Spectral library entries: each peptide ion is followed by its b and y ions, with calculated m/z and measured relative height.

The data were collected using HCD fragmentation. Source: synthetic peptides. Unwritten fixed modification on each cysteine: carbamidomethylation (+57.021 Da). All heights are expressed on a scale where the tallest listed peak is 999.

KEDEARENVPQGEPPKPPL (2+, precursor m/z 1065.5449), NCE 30
<229.155, 185> [y2+];
<326.207, 999> [y3+];
<648.408, 407> [y6+];
<741.845, 37> [b13++];
<790.371, 74> [b14++];
<838.897, 37> [b15++];
<879.463, 55> [y16++];
<902.945, 222> [b16++];
<936.976, 19> [y17++];
<951.471, 166> [b17++];
<972.438, 37> [b8+];
<1059.583, 111> [y10+];
<1071.506, 185> [b9+];
<1482.682, 130> [b13+]

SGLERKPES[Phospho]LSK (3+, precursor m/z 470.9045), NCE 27
<145.061, 559> [b2+];
<147.113, 799> [y1+];
<234.145, 430> [y2+];
<258.145, 340> [b3+];
<336.195, 110> [b6++];
<347.229, 270> [y3+];
<370.665, 519> [y6++];
<384.722, 110> [b7++];
<387.187, 180> [b4+];
<434.712, 60> [y7++];
<512.763, 310> [y8++];
<514.227, 80> [y4+];
<543.289, 170> [b5+];
<577.284, 529> [y9++];
<632.800, 230> [b11++];
<633.826, 809> [y10++];
<662.337, 999> [y11++];
<671.383, 559> [b6+];
<740.323, 280> [y6+]

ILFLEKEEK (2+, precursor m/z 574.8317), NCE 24
<147.113, 80> [y1+];
<227.175, 500> [b2+];
<276.155, 190> [y2+];
<374.244, 150> [b3+];
<405.198, 30> [y3+];
<461.748, 689> [y7++];
<487.328, 30> [b4+];
<518.290, 340> [y8++];
<533.293, 100> [y4+];
<616.370, 40> [b5+];
<662.336, 190> [y5+];
<744.465, 20> [b6+];
<775.420, 270> [y6+];
<873.508, 180> [b7+];
<922.488, 999> [y7+];
<1002.551, 80> [b8+];
<1035.572, 110> [y8+]

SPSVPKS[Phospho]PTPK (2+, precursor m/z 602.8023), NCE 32
<147.113, 60> [y1+];
<185.092, 260> [b2+];
<244.166, 679> [y2+];
<272.124, 290> [b3+];
<345.213, 10> [y3+];
<371.193, 160> [b4+];
<417.710, 130> [y7++];
<442.266, 260> [y4+];
<467.244, 40> [y8++];
<468.245, 20> [b5+];
<559.286, 100> [y10++];
<596.340, 30> [b6+];
<609.264, 60> [y5+];
<763.339, 10> [b7+];
<834.412, 999> [y7+];
<933.481, 60> [y8+];
<961.439, 50> [b9+];
<1020.513, 140> [y9+]

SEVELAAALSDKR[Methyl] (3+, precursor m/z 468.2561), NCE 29
<189.135, 140> [y1+];
<217.082, 999> [b2+];
<316.150, 90> [b3+];
<316.690, 20> [y5++];
<317.230, 440> [y2+];
<352.208, 120> [y6++];
<387.727, 300> [y7++];
<423.246, 420> [y8++];
<432.257, 70> [y3+];
<479.788, 599> [y9++];
<519.289, 350> [y4+];
<544.309, 539> [y10++];
<593.843, 649> [y11++];
<632.373, 410> [y5+];
<658.364, 50> [y12++];
<703.410, 519> [y6+];
<774.447, 519> [y7+];
<845.484, 490> [y8+];
<958.568, 180> [y9+];
<1087.611, 20> [y10+]

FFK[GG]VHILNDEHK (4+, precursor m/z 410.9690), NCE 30
<142.589, 160> [y2++];
<147.113, 420> [y1+];
<207.111, 170> [y3++];
<264.624, 100> [y4++];
<284.172, 689> [y2+];
<290.156, 20> [y7+++];
<295.144, 200> [b2+];
<321.646, 60> [y5++];
<335.842, 80> [y8+++];
<368.865, 70> [y9+++];
<378.188, 220> [y6++];
<387.208, 110> [b5++];
<413.214, 280> [y3+];
<434.730, 220> [y7++];
<443.750, 40> [b6++];
<449.577, 50> [y10+++];
<498.600, 250> [y11+++];
<500.292, 40> [b7++];
<503.259, 579> [y8++];
<528.241, 330> [y4+];
<537.282, 100> [b3+];
<552.793, 500> [y9++];
<557.314, 70> [b8++];
<614.827, 30> [b9++];
<636.350, 130> [b4+];
<642.284, 969> [y5+];
<673.862, 90> [y10++];
<755.368, 999> [y6+];
<773.409, 110> [b5+];
<868.452, 310> [y7+];
<886.493, 40> [b6+];
<1005.511, 130> [y8+];
<1104.580, 60> [y9+]

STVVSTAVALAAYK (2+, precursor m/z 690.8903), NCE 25
<147.113, 40> [y1+];
<189.087, 160> [b2+];
<288.155, 579> [b3+];
<310.176, 80> [y2+];
<381.213, 110> [y3+];
<387.224, 310> [b4+];
<452.250, 140> [y4+];
<474.256, 60> [b5+];
<547.316, 20> [y11++];
<565.334, 110> [y5+];
<575.304, 20> [b6+];
<596.850, 40> [y12++];
<636.372, 210> [y6+];
<646.341, 30> [b7+];
<735.440, 340> [y7+];
<745.409, 20> [b8+];
<806.477, 290> [y8+];
<816.446, 20> [b9+];
<907.525, 310> [y9+];
<929.530, 10> [b10+];
<994.557, 999> [y10+];
<1000.567, 10> [b11+];
<1093.625, 490> [y11+];
<1192.694, 100> [y12+]

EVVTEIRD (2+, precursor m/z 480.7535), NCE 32
<229.118, 210> [b2+];
<290.146, 80> [y2+];
<403.230, 390> [y3+];
<532.273, 360> [y4+];
<633.320, 999> [y5+];
<732.389, 739> [y6+];
<831.457, 10> [y7+]

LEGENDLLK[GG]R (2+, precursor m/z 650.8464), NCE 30
<175.119, 190> [y1+];
<243.134, 380> [b2+];
<300.155, 130> [b3+];
<417.257, 230> [y2+];
<429.198, 50> [b4+];
<436.751, 50> [y6++];
<501.272, 40> [y7++];
<529.783, 180> [y8++];
<530.341, 300> [y3+];
<543.241, 20> [b5+];
<594.304, 130> [y9++];
<643.425, 280> [y4+];
<658.268, 40> [b6+];
<758.452, 260> [y5+];
<771.352, 20> [b7+];
<872.495, 460> [y6+];
<884.436, 20> [b8+];
<1001.537, 130> [y7+];
<1058.559, 999> [y8+];
<1126.574, 20> [b9+];
<1187.601, 140> [y9+]